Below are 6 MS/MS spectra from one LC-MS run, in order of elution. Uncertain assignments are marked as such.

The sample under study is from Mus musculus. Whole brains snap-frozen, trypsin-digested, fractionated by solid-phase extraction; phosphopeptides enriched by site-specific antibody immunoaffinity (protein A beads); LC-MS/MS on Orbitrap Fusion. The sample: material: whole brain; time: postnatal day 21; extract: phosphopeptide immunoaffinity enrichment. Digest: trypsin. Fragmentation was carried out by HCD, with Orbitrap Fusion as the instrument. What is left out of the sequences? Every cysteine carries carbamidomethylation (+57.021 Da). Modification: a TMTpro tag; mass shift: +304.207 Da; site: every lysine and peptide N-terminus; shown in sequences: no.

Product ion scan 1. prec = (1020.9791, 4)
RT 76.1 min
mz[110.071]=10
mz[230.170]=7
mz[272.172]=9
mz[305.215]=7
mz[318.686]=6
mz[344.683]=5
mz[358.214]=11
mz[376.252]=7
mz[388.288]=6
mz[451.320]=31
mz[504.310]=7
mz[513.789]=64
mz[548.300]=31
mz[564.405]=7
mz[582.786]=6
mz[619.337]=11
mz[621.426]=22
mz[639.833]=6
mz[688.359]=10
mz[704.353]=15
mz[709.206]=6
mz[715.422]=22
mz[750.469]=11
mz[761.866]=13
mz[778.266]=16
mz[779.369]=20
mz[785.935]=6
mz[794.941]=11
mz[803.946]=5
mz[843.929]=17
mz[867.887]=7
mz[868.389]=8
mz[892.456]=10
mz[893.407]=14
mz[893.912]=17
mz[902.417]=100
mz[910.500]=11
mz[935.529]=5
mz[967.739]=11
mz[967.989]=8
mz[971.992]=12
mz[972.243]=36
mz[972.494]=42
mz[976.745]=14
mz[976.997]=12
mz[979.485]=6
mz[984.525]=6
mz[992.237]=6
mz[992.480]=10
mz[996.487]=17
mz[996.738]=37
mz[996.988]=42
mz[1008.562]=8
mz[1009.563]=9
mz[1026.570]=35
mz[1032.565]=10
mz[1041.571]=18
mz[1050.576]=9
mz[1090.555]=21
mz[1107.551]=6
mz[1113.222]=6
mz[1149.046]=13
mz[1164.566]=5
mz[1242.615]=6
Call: SSS[Phospho]PTSHWKPLAPDPS[Phospho]DDEHDPVDSISRPR
Chance of being right: 0.55
Runners-up: SS[Phospho]SPTSHWKPLAPDPS[Phospho]DDEHDPVDSISRPR (prob. 0.15); S[Phospho]SSPTSHWKPLAPDPS[Phospho]DDEHDPVDSISRPR (prob. 0.10); SSSPTS[Phospho]HWKPLAPDPS[Phospho]DDEHDPVDSISRPR (prob. 0.05)
The site of the modification is ambiguous.
Protein: Unconventional myosin-XVIIIa (Myo18a, Q9JMH9); Neutral mass: 4079.887 Da
Fragment annotation (best match):
mz[110.071]=10 imm H
mz[230.170]=7 ?
mz[272.172]=9 y2+
mz[305.215]=7 whole tag
mz[318.686]=6 ?
mz[344.683]=5 ?
mz[358.214]=11 y6++
mz[376.252]=7 ?
mz[388.288]=6 ?
mz[451.320]=31 ?
mz[504.310]=7 ?
mz[513.789]=64 y9++
mz[548.300]=31 b3-H3PO4+
mz[564.405]=7 ?
mz[582.786]=6 ?
mz[619.337]=11 ?
mz[621.426]=22 ?
mz[639.833]=6 y11++
mz[688.359]=10 ?
mz[704.353]=15 y12++
mz[709.206]=6 ?
mz[715.422]=22 y6+
mz[750.469]=11 ?
mz[761.866]=13 y13++
mz[778.266]=16 ?
mz[779.369]=20 ?
mz[785.935]=6 ?
mz[794.941]=11 b9-H3PO4++
mz[803.946]=5 ?
mz[843.929]=17 b9++
mz[867.887]=7 ?
mz[868.389]=8 ?
mz[892.456]=10 b10++
mz[893.407]=14 ?
mz[893.912]=17 ?
mz[902.417]=100 y16-H3PO4++
mz[910.500]=11 ?
mz[935.529]=5 b12-H3PO4++
mz[967.739]=11 ?
mz[967.989]=8 ?
mz[971.992]=12 ?
mz[972.243]=36 ?
mz[972.494]=42 ?
mz[976.745]=14 ?
mz[976.997]=12 ?
mz[979.485]=6 ?
mz[984.525]=6 b12++
mz[992.237]=6 ?
mz[992.480]=10 ?
mz[996.487]=17 precursor-H3PO4++++
mz[996.738]=37 precursor-H3PO4++++ isotope
mz[996.988]=42 precursor-H3PO4++++ 2nd isotope
mz[1008.562]=8 y9-H2O+
mz[1009.563]=9 y9-H2O+ isotope
mz[1026.570]=35 y9+
mz[1032.565]=10 ?
mz[1041.571]=18 b14-H3PO4++
mz[1050.576]=9 ?
mz[1090.555]=21 b14++
mz[1107.551]=6 ?
mz[1113.222]=6 ?
mz[1149.046]=13 y21-H3PO4++
mz[1164.566]=5 ?
mz[1242.615]=6 ?

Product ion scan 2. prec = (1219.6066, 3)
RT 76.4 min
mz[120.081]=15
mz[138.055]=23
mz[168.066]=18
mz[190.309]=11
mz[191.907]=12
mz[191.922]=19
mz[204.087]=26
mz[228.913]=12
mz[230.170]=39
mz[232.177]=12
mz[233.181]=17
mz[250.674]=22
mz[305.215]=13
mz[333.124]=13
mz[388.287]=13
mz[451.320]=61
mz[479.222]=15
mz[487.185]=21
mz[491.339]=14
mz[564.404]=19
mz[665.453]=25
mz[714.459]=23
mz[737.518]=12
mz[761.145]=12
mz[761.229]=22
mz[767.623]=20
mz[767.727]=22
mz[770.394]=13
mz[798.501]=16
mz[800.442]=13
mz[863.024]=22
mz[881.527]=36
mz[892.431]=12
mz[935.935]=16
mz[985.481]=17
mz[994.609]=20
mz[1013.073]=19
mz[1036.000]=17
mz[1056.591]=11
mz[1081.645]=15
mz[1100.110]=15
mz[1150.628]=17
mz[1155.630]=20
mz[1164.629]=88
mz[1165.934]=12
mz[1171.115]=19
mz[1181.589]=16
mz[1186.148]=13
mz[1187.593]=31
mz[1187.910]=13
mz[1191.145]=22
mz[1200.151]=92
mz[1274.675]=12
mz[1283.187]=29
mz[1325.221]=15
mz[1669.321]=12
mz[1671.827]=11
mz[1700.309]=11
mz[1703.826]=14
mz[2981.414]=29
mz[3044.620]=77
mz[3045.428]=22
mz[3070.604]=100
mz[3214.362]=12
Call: KEKEPAEGNESSEAPS[Phospho]PVNAM[Oxidation]NSFV
Chance of being right: 0.85
Runners-up: none close
Modifications: phosphorylation on S16 and oxidation on M21; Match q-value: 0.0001; Protein: Neuronal cell adhesion molecule (Nrcam, Q810U4); Neutral mass: 3655.798 Da
Fragment annotation:
mz[120.081]=15 imm F
mz[138.055]=23 ?
mz[168.066]=18 ?
mz[190.309]=11 ?
mz[191.907]=12 ?
mz[191.922]=19 ?
mz[204.087]=26 ?
mz[228.913]=12 ?
mz[230.170]=39 ?
mz[232.177]=12 ?
mz[233.181]=17 ?
mz[250.674]=22 ?
mz[305.215]=13 whole tag
mz[333.124]=13 int NAM[Oxidation]
mz[388.287]=13 ?
mz[451.320]=61 ?
mz[479.222]=15 ?
mz[487.185]=21 ?
mz[491.339]=14 ?
mz[564.404]=19 ?
mz[665.453]=25 ?
mz[714.459]=23 b4++
mz[737.518]=12 b1+
mz[761.145]=12 ?
mz[761.229]=22 ?
mz[767.623]=20 ?
mz[767.727]=22 ?
mz[770.394]=13 ?
mz[798.501]=16 b6++
mz[800.442]=13 ?
mz[863.024]=22 b7++
mz[881.527]=36 ?
mz[892.431]=12 ?
mz[935.935]=16 ?
mz[985.481]=17 ?
mz[994.609]=20 ?
mz[1013.073]=19 b10++
mz[1036.000]=17 ?
mz[1056.591]=11 b11++
mz[1081.645]=15 ?
mz[1100.110]=15 b12++
mz[1150.628]=17 ?
mz[1155.630]=20 b13-H2O++
mz[1164.629]=88 b13++
mz[1165.934]=12 ?
mz[1171.115]=19 ?
mz[1181.589]=16 ?
mz[1186.148]=13 ?
mz[1187.593]=31 ?
mz[1187.910]=13 ?
mz[1191.145]=22 b14-H2O++
mz[1200.151]=92 b14++
mz[1274.675]=12 ?
mz[1283.187]=29 b16-H3PO4++
mz[1325.221]=15 ?
mz[1669.321]=12 ?
mz[1671.827]=11 ?
mz[1700.309]=11 ?
mz[1703.826]=14 ?
mz[2981.414]=29 ?
mz[3044.620]=77 ?
mz[3045.428]=22 ?
mz[3070.604]=100 ?
mz[3214.362]=12 ?

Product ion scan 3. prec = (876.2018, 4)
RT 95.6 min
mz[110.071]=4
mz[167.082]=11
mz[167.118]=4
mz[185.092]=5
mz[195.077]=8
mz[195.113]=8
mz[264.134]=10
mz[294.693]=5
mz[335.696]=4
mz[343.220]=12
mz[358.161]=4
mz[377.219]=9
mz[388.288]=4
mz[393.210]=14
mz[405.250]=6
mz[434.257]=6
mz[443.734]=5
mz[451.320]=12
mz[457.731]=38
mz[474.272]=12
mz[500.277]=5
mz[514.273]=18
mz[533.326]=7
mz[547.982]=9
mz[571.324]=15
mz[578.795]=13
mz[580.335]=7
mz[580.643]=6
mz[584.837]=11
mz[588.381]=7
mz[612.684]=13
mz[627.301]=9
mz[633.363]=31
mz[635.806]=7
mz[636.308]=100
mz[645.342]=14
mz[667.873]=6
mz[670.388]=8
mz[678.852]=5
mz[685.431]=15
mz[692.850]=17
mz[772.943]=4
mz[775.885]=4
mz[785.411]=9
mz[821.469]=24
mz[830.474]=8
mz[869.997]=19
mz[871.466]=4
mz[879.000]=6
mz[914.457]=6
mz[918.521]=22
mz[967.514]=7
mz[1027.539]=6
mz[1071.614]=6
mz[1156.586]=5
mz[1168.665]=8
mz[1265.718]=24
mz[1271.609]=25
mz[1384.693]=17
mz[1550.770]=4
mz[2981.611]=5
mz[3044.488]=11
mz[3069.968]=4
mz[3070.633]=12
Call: EVHDELEDLPSPPPPLS[Phospho]PPPTTSPHK
Chance of being right: 0.99
Runners-up: none close
Modifications: phosphorylation on S17; Protein: Gephyrin (Gphn, Q8BUV3); Neutral mass: 3500.778 Da
Fragment annotation:
mz[110.071]=4 imm H
mz[167.082]=11 int PS-H2O
mz[167.118]=4 int PP-CO
mz[185.092]=5 int PS
mz[195.077]=8 ?
mz[195.113]=8 int PP
mz[264.134]=10 ?
mz[294.693]=5 y2++
mz[335.696]=4 b3++
mz[343.220]=12 y3++
mz[358.161]=4 int DEL
mz[377.219]=9 ?
mz[388.288]=4 ?
mz[393.210]=14 b4++
mz[405.250]=6 int PPPL
mz[434.257]=6 b1+
mz[443.734]=5 ?
mz[451.320]=12 y1+
mz[457.731]=38 b5++
mz[474.272]=12 ?
mz[500.277]=5 ?
mz[514.273]=18 b6++
mz[533.326]=7 b2+
mz[547.982]=9 ?
mz[571.324]=15 ?
mz[578.795]=13 b7++
mz[580.335]=7 ?
mz[580.643]=6 y13+++
mz[584.837]=11 y8++
mz[588.381]=7 y2+
mz[612.684]=13 ?
mz[627.301]=9 b8-H2O++
mz[633.363]=31 y9++
mz[635.806]=7 ?
mz[636.308]=100 b8++
mz[645.342]=14 y15+++
mz[667.873]=6 y10-H3PO4++
mz[670.388]=8 b3+
mz[678.852]=5 ?
mz[685.431]=15 y3+
mz[692.850]=17 b9++
mz[772.943]=4 y12-H3PO4++
mz[775.885]=4 b11-H2O++
mz[785.411]=9 b4+
mz[821.469]=24 y13-H3PO4++
mz[830.474]=8 ?
mz[869.997]=19 y14-H3PO4++
mz[871.466]=4 ?
mz[879.000]=6 ?
mz[914.457]=6 b5+
mz[918.521]=22 y15-H3PO4++
mz[967.514]=7 y15++
mz[1027.539]=6 b6+
mz[1071.614]=6 y7+
mz[1156.586]=5 b7+
mz[1168.665]=8 y8+
mz[1265.718]=24 y9+
mz[1271.609]=25 b8+
mz[1384.693]=17 b9+
mz[1550.770]=4 b11-H2O+
mz[2981.611]=5 ?
mz[3044.488]=11 ?
mz[3069.968]=4 ?
mz[3070.633]=12 ?

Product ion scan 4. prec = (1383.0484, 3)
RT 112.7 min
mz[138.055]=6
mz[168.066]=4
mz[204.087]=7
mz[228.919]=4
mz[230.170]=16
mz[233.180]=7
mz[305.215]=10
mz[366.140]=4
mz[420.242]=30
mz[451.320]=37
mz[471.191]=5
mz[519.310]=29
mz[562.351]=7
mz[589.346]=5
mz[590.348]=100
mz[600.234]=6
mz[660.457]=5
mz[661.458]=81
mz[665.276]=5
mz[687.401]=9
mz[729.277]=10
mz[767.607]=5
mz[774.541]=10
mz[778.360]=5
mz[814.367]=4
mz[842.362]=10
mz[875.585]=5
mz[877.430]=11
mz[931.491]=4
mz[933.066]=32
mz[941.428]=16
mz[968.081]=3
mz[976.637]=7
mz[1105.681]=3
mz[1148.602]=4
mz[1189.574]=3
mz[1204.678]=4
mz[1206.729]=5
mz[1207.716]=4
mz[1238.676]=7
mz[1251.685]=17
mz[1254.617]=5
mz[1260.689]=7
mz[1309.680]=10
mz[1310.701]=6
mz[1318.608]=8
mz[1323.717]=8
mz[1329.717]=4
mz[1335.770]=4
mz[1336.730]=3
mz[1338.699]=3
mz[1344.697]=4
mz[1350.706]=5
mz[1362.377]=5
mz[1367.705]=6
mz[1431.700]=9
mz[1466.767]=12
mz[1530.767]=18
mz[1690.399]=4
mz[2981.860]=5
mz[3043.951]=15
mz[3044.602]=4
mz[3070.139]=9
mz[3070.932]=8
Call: DVAPPM[Oxidation]EEEIVPGNDTTS[Phospho]PKETETTLPIK
Chance of being right: 0.80
Runners-up: DVAPPM[Oxidation]EEEIVPGNDT[Phospho]TSPKETETTLPIK (prob. 0.10); DVAPPM[Oxidation]EEEIVPGNDTT[Phospho]SPKETETTLPIK (prob. 0.05)
The site of the modification is ambiguous.
Protein: Microtubule-associated protein 4 (Map4, P27546); Neutral mass: 4146.123 Da
Fragment annotation (best match):
mz[138.055]=6 ?
mz[168.066]=4 ?
mz[204.087]=7 ?
mz[228.919]=4 ?
mz[230.170]=16 ?
mz[233.180]=7 ?
mz[305.215]=10 whole tag
mz[366.140]=4 ?
mz[420.242]=30 b1+
mz[451.320]=37 y1+
mz[471.191]=5 int PPM[Oxidation]E
mz[519.310]=29 b2+
mz[562.351]=7 a3+
mz[589.346]=5 ?
mz[590.348]=100 b3+
mz[600.234]=6 int PPM[Oxidation]EE
mz[660.457]=5 ?
mz[661.458]=81 y3+
mz[665.276]=5 ?
mz[687.401]=9 b4+
mz[729.277]=10 int PPM[Oxidation]EEE
mz[767.607]=5 ?
mz[774.541]=10 y4+
mz[778.360]=5 ?
mz[814.367]=4 ?
mz[842.362]=10 ?
mz[875.585]=5 y5+
mz[877.430]=11 ?
mz[931.491]=4 b6+
mz[933.066]=32 y11++
mz[941.428]=16 ?
mz[968.081]=3 ?
mz[976.637]=7 y6+
mz[1105.681]=3 y7+
mz[1148.602]=4 ?
mz[1189.574]=3 b8+
mz[1204.678]=4 ?
mz[1206.729]=5 y8+
mz[1207.716]=4 ?
mz[1238.676]=7 ?
mz[1251.685]=17 ?
mz[1254.617]=5 b9-CH4SO+
mz[1260.689]=7 ?
mz[1309.680]=10 ?
mz[1310.701]=6 ?
mz[1318.608]=8 b9+
mz[1323.717]=8 ?
mz[1329.717]=4 ?
mz[1335.770]=4 y9+
mz[1336.730]=3 ?
mz[1338.699]=3 ?
mz[1344.697]=4 ?
mz[1350.706]=5 ?
mz[1362.377]=5 ?
mz[1367.705]=6 b10-CH4SO+
mz[1431.700]=9 b10+
mz[1466.767]=12 b11-CH4SO+
mz[1530.767]=18 b11+
mz[1690.399]=4 ?
mz[2981.860]=5 ?
mz[3043.951]=15 ?
mz[3044.602]=4 ?
mz[3070.139]=9 ?
mz[3070.932]=8 ?

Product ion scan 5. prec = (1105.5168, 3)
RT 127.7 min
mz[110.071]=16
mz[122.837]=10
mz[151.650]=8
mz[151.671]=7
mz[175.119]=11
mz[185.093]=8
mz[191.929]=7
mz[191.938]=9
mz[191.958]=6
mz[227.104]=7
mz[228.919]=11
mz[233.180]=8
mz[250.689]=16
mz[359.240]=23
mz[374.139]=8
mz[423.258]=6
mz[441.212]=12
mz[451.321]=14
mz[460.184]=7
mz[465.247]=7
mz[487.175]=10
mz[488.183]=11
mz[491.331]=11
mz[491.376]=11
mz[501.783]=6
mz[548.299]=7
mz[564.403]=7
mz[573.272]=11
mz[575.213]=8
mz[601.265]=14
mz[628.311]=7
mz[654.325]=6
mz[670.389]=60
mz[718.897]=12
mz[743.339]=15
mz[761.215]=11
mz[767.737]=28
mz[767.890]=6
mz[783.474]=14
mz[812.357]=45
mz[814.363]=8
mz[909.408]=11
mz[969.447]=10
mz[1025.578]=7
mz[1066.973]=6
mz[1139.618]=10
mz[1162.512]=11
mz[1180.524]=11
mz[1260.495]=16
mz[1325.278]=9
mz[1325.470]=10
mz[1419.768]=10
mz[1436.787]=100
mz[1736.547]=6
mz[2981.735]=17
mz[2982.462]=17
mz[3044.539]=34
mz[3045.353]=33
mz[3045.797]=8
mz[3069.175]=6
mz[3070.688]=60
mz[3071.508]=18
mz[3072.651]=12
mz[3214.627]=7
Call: CYDS[Phospho]PPSSPEM[Oxidation]NIPSLNNQLPVDAIR
Chance of being right: 0.95
Runners-up: none close
Modifications: phosphorylation on S4 and oxidation on M11; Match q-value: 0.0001; Protein: Protein PALS2 (Pals2, Q9JLB0); Neutral mass: 3313.529 Da
Fragment annotation:
mz[110.071]=16 ?
mz[122.837]=10 ?
mz[151.650]=8 ?
mz[151.671]=7 ?
mz[175.119]=11 y1+
mz[185.093]=8 ?
mz[191.929]=7 ?
mz[191.938]=9 ?
mz[191.958]=6 ?
mz[227.104]=7 ?
mz[228.919]=11 ?
mz[233.180]=8 ?
mz[250.689]=16 ?
mz[359.240]=23 y3+
mz[374.139]=8 int PEM[Oxidation]
mz[423.258]=6 ?
mz[441.212]=12 ?
mz[451.321]=14 ?
mz[460.184]=7 ?
mz[465.247]=7 b1+
mz[487.175]=10 ?
mz[488.183]=11 int PEM[Oxidation]N
mz[491.331]=11 ?
mz[491.376]=11 ?
mz[501.783]=6 ?
mz[548.299]=7 ?
mz[564.403]=7 ?
mz[573.272]=11 ?
mz[575.213]=8 ?
mz[601.265]=14 int PEM[Oxidation]NI
mz[628.311]=7 b2+
mz[654.325]=6 int PSLNNQ
mz[670.389]=60 y6+
mz[718.897]=12 y13++
mz[743.339]=15 b3+
mz[761.215]=11 ?
mz[767.737]=28 ?
mz[767.890]=6 ?
mz[783.474]=14 y7+
mz[812.357]=45 b4-H3PO4+
mz[814.363]=8 ?
mz[909.408]=11 b5-H3PO4+
mz[969.447]=10 ?
mz[1025.578]=7 y9+
mz[1066.973]=6 ?
mz[1139.618]=10 y10+
mz[1162.512]=11 ?
mz[1180.524]=11 b8-H3PO4+
mz[1260.495]=16 b8-H2O+
mz[1325.278]=9 ?
mz[1325.470]=10 ?
mz[1419.768]=10 y13-NH3+
mz[1436.787]=100 y13+
mz[1736.547]=6 ?
mz[2981.735]=17 ?
mz[2982.462]=17 ?
mz[3044.539]=34 ?
mz[3045.353]=33 ?
mz[3045.797]=8 ?
mz[3069.175]=6 ?
mz[3070.688]=60 ?
mz[3071.508]=18 ?
mz[3072.651]=12 ?
mz[3214.627]=7 ?

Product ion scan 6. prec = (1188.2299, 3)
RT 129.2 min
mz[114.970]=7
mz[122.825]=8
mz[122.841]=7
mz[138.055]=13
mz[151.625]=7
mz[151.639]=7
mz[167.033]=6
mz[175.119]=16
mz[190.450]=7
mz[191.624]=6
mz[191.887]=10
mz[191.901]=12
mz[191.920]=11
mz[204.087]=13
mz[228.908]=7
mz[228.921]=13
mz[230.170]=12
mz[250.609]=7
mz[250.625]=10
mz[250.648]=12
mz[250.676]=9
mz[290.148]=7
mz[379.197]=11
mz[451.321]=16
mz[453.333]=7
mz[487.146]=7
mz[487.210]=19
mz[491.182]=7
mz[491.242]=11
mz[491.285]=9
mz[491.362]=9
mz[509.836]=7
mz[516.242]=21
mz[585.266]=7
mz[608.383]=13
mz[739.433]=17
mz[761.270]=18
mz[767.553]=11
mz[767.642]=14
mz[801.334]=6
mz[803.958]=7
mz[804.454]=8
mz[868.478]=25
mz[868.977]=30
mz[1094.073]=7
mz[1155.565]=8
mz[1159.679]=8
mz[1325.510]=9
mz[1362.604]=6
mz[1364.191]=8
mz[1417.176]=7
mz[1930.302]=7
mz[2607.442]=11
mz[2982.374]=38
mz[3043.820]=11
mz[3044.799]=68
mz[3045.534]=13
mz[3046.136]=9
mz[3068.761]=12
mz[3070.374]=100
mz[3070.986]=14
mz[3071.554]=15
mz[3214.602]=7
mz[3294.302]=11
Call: KTTLYFDEEPELEMESLTDS[Phospho]PEDR
Chance of being right: 0.85
Runners-up: KTTLYFDEEPELEMES[Phospho]LTDSPEDR (prob. 0.05)
The site of the modification is ambiguous.
Modifications: phosphorylation on S20; Protein: Protein piccolo (Pclo, Q9QYX7); Neutral mass: 3561.668 Da
Fragment annotation (best match):
mz[114.970]=7 ?
mz[122.825]=8 ?
mz[122.841]=7 ?
mz[138.055]=13 ?
mz[151.625]=7 ?
mz[151.639]=7 ?
mz[167.033]=6 ?
mz[175.119]=16 y1+
mz[190.450]=7 ?
mz[191.624]=6 ?
mz[191.887]=10 ?
mz[191.901]=12 ?
mz[191.920]=11 ?
mz[204.087]=13 ?
mz[228.908]=7 ?
mz[228.921]=13 ?
mz[230.170]=12 ?
mz[250.609]=7 ?
mz[250.625]=10 ?
mz[250.648]=12 ?
mz[250.676]=9 ?
mz[290.148]=7 y2+
mz[379.197]=11 ?
mz[451.321]=16 ?
mz[453.333]=7 ?
mz[487.146]=7 ?
mz[487.210]=19 ?
mz[491.182]=7 ?
mz[491.242]=11 ?
mz[491.285]=9 ?
mz[491.362]=9 ?
mz[509.836]=7 ?
mz[516.242]=21 y4+
mz[585.266]=7 y5-H3PO4+
mz[608.383]=13 b5++
mz[739.433]=17 b7++
mz[761.270]=18 ?
mz[767.553]=11 ?
mz[767.642]=14 ?
mz[801.334]=6 y13++
mz[803.958]=7 b8++
mz[804.454]=8 b8++ isotope
mz[868.478]=25 b9++
mz[868.977]=30 b9++ isotope
mz[1094.073]=7 b13-NH3++
mz[1155.565]=8 precursor-H3PO4+++
mz[1159.679]=8 ?
mz[1325.510]=9 ?
mz[1362.604]=6 ?
mz[1364.191]=8 ?
mz[1417.176]=7 ?
mz[1930.302]=7 ?
mz[2607.442]=11 ?
mz[2982.374]=38 ?
mz[3043.820]=11 ?
mz[3044.799]=68 ?
mz[3045.534]=13 ?
mz[3046.136]=9 ?
mz[3068.761]=12 ?
mz[3070.374]=100 ?
mz[3070.986]=14 ?
mz[3071.554]=15 ?
mz[3214.602]=7 ?
mz[3294.302]=11 ?